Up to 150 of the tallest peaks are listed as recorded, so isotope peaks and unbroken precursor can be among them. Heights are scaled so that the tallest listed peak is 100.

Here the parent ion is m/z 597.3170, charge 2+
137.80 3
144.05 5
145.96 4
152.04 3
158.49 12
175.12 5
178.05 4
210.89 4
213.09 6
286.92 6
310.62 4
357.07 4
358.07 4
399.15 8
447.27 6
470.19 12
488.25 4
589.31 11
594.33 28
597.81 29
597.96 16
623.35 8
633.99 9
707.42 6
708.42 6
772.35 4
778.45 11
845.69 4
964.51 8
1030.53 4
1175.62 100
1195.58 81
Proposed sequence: QTDAALFSGKR
Conf.: 99%
Modifications: none; Chemical formula: C51H84N16O17; Bonds covered: 6 of 10; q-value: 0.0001; Protein's organism: Escherichia coli; Observed mass: 1192.619 Da; Stretches of unproven order: Q1-T2, D3-A4, S8-K10
Ions assigned: 175.12 y1+ | 213.09 b2-NH3+ | 399.15 b4-NH3+ | 447.27 y4+ | 470.19 b5-NH3+ | 594.33 y5+ | 707.42 y6+ | 778.45 y7+ | 964.51 y9+

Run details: The analysed material came from Escherichia coli. Sample conditions: strain: chi1488 (minicell-producing); material: minicells (cell poles); extract: anti-GFP pull-down of MS2-GFP-bound RNA, on-bead tryptic digest. Proteolysis: trypsin. Analysis was carried out on Q Exactive Plus. These are deconvoluted peaks, so an ion of higher charge, the precursor included, can appear at its 1+ m/z.